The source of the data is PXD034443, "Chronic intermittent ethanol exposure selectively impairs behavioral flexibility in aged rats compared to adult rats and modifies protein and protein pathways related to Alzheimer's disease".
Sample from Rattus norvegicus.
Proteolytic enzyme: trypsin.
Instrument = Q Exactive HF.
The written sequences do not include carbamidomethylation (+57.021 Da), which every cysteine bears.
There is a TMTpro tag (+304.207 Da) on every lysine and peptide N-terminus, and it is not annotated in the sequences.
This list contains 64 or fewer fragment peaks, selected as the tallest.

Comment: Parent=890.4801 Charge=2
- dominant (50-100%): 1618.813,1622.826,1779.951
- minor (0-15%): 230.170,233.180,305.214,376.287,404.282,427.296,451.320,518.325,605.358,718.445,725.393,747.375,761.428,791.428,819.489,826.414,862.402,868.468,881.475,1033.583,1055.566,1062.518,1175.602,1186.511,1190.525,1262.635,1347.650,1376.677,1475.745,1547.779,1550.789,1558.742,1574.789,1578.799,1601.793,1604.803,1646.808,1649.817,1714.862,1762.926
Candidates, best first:
1) VNSITVDNCK with a sodium ion in place of a proton (+21.982 Da); the site is not settled (0.40)
Peak annotations:
ion	m/z
cleaved tag	305.214
a1	376.287
b1	404.282
y1	451.320
b2	518.325
b3	605.358
b4	718.445
y3	725.393
b5	819.489
y4	862.402
p-H2O^2	881.475
b7	1055.566
y6	1062.518
y7	1175.602
y8	1262.635
y9	1376.677
p	1779.951